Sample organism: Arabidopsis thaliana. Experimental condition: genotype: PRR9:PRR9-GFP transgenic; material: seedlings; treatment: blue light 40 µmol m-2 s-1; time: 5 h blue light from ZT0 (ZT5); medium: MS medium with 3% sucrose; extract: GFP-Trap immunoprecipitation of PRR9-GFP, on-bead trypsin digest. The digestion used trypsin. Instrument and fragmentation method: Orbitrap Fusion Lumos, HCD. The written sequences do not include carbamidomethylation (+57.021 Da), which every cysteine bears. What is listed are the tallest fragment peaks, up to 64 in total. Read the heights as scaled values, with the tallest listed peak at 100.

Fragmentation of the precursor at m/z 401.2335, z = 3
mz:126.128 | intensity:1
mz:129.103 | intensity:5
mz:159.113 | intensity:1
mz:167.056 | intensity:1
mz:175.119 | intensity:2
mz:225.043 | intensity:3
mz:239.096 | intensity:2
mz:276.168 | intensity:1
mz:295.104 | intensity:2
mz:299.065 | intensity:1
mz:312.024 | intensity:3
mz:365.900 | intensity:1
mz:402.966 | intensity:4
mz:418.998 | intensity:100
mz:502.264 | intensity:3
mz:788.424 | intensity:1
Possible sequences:
- KVSVGTKPETR	0.90
PTMs: none
Formula: C51H92N16O17
Matched intensity: 6%
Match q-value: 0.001
Measured neutral mass: 1200.679 Da
Stretches of unproven order: K1-V4, G5-K7, P8-E9
Fragment ions:
y1 175.12
y2 276.17
y4 502.26
y7 788.42